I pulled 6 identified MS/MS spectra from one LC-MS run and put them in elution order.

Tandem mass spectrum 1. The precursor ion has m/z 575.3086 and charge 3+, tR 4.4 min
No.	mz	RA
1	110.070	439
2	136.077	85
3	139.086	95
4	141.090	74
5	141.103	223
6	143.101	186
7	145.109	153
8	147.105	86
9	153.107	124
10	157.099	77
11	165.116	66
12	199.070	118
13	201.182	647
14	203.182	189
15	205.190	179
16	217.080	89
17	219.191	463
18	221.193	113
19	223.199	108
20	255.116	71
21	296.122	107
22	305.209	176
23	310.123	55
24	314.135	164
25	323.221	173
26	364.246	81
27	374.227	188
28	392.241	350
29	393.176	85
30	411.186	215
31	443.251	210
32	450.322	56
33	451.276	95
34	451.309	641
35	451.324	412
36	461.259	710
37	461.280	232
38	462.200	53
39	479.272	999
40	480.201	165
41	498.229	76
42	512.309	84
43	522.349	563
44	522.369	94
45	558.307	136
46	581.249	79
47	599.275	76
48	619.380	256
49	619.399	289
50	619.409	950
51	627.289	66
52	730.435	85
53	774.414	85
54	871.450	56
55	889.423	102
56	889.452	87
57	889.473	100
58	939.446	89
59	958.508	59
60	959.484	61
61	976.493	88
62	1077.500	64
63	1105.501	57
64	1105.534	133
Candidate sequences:
* [iTRAQ8plex]-SSPPTDSEPAK[iTRAQ8plex] (prob. 99%)
Peak annotations: 296.122 [int PTD-H2O] | 314.135 [int PTD] | 364.246 [a1] | 392.241 [b1] | 411.186 [int PPTD] | 451.276 [a2] | 451.324 [y1] | 461.259 [b2-H2O] | 479.272 [b2] | 522.349 [y2] | 619.409 [y3] | 730.435 [y4-H2O] | 871.450 [b6-H2O] | 889.452 [b6] | 976.493 [b7] | 1105.534 [b8]

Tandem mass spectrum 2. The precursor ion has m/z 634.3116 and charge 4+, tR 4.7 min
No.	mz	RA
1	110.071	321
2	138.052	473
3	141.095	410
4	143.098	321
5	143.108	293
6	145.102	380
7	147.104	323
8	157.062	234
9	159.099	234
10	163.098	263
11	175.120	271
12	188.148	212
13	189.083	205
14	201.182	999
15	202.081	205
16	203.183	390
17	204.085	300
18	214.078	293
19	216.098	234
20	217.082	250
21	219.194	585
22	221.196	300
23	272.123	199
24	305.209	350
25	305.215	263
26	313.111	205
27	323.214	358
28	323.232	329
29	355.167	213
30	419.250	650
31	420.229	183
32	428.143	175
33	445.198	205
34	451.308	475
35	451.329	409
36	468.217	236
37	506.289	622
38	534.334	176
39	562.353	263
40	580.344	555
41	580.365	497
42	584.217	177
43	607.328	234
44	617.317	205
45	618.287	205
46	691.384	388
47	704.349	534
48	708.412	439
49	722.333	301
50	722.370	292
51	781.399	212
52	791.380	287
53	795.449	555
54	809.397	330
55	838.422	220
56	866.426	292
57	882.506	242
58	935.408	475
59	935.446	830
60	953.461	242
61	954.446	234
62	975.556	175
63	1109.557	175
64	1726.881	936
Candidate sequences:
* [iTRAQ8plex]-NSESSGSVGVDTNNSSQEK[iTRAQ8plex] (prob. 99%)
Peak annotations: 272.123 [int GVD] | 305.215 [intact tag] | 419.250 [b1] | 451.329 [y1] | 506.289 [b2] | 562.353 [y2-H2O] | 580.365 [y2] | 607.328 [a3] | 617.317 [b3-H2O] | 691.384 [y3-NH3] | 704.349 [b4-H2O] | 708.412 [y3] | 722.370 [b4] | 781.399 [a5] | 791.380 [b5-H2O] | 795.449 [y4] | 809.397 [b5] | 838.422 [a6] | 866.426 [b6] | 935.446 [b7-H2O] | 953.461 [b7] | 1109.557 [b9]

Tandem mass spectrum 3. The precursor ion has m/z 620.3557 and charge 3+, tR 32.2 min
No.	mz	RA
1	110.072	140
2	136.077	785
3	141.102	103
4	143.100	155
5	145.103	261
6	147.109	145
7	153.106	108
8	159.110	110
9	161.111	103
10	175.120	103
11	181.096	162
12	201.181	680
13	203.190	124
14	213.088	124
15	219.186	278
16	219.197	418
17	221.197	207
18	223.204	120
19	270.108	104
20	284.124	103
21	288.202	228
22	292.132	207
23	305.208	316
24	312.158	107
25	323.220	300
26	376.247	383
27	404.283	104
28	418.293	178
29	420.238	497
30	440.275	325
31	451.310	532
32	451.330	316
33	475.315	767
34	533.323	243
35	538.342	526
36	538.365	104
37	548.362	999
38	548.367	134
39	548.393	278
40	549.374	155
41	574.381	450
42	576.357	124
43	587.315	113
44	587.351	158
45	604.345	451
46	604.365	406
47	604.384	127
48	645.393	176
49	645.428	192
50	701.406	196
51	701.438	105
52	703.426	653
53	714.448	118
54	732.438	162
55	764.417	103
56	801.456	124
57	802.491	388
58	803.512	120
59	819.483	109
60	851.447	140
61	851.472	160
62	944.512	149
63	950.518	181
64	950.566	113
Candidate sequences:
* [iTRAQ8plex]-DIAVVLDQYSK[iTRAQ8plex] (prob. 99%)
Peak annotations: 136.077 [immonium Y] | 420.238 [b1] | 451.310 [y1] | 533.323 [b2] | 538.342 [y2] | 576.357 [a3] | 604.365 [b3] | 701.406 [y3] | 703.426 [b4] | 802.491 [b5] | 944.512 [y5]

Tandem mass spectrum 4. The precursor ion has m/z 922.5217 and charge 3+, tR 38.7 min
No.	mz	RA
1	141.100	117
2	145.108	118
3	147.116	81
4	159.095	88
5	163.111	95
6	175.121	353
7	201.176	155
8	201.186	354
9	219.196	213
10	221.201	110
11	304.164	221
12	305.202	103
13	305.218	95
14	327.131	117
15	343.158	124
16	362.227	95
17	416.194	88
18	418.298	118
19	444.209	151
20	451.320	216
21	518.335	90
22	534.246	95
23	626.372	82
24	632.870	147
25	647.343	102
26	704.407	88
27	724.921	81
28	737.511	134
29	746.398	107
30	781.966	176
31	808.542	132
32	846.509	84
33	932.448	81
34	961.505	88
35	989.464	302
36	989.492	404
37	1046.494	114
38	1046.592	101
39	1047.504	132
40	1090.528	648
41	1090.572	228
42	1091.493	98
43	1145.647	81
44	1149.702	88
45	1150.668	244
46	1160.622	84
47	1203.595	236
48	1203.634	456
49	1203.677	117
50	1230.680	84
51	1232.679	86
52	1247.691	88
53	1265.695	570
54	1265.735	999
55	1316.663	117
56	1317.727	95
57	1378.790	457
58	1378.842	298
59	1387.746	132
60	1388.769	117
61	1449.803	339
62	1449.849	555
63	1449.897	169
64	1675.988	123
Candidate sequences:
* [iTRAQ8plex]-K[iTRAQ8plex]ANLDDLAILTGGEVITEER (prob. 99%)
Peak annotations: 175.121 [y1] | 304.164 [y2] | 343.158 [int NLD] | 518.335 [b4(2+)] | 534.246 [y4] | 647.343 [y5] | 737.511 [b1] | 746.398 [y6] | 781.966 [b9(2+)] | 808.542 [b2] | 989.492 [y9] | 1090.528 [y10] | 1203.634 [y11] | 1265.735 [b6] | 1378.790 [b7] | 1387.746 [y13] | 1449.849 [b8] | 1675.988 [b10]

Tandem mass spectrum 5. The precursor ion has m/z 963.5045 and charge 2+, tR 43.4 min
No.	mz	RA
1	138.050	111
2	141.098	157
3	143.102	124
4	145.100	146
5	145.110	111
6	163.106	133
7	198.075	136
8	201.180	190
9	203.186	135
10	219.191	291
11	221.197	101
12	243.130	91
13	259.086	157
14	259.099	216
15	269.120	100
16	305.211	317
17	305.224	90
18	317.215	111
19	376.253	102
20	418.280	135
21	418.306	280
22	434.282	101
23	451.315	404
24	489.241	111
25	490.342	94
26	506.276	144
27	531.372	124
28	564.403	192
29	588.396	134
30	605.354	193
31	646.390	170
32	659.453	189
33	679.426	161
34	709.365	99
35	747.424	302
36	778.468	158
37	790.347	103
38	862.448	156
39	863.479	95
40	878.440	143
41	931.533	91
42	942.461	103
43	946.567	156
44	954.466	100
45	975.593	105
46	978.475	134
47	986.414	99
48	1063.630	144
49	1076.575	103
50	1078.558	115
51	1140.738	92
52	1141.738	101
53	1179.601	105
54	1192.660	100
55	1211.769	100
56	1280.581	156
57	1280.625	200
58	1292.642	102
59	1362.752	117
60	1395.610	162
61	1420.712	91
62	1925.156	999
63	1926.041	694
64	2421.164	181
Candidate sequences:
* [iTRAQ8plex]-ILDMASEDLGAPAYR (prob. 90%)
Peak annotations: 305.211 [intact tag] | 489.241 [y4-NH3] | 506.276 [y4] | 531.372 [b2] | 747.424 [y7] | 862.448 [y8] | 1179.601 [b8] | 1280.581 [y12] | 1395.610 [y13] | 1420.712 [b11]

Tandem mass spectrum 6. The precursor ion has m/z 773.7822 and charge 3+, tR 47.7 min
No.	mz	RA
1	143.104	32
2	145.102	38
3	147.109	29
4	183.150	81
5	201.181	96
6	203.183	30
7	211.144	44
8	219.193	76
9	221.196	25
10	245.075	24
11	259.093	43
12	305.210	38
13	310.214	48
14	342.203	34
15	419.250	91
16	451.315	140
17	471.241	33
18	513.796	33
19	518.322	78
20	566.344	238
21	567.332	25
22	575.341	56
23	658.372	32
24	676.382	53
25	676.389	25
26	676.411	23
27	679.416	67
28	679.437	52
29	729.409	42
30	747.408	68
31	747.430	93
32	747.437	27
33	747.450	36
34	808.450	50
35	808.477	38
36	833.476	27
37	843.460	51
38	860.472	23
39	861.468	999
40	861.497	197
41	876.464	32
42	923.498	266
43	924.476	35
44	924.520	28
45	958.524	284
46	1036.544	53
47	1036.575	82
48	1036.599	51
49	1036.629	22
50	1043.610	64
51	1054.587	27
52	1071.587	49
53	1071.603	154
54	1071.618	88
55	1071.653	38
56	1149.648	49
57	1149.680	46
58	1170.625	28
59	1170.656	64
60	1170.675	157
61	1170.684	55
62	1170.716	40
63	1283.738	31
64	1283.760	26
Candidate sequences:
* [iTRAQ8plex]-NVGTANPLVLIDEIDK[iTRAQ8plex] (prob. 99%)
Peak annotations: 183.150 [int PL-CO] | 211.144 [int PL] | 245.075 [int DE] | 305.210 [intact tag] | 310.214 [int PLV] | 342.203 [int LID] | 419.250 [b1] | 451.315 [y1] | 471.241 [int LIDE] | 518.322 [b2] | 566.344 [y2] | 575.341 [b3] | 658.372 [b4-H2O] | 676.389 [b4] | 679.437 [y3] | 729.409 [b5-H2O] | 747.430 [b5] | 808.477 [y4] | 833.476 [a6] | 843.460 [b6-H2O] | 861.468 [b6] | 923.498 [y5] | 958.524 [b7] | 1036.575 [y6] | 1043.610 [a8] | 1054.587 [b8-NH3] | 1071.603 [b8] | 1149.680 [y7] | 1170.675 [b9] | 1283.760 [b10]

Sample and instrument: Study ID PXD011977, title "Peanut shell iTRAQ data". The sample was obtained from Arachis hypogaea. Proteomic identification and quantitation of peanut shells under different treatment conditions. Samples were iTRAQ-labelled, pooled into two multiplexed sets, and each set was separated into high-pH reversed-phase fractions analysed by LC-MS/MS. The sample: run type: fraction series; material: shell; extract: high-pH reversed-phase peptide fraction; itraq channels: mixed treatment conditions. enzyme=trypsin. Recorded on TripleTOF 5600.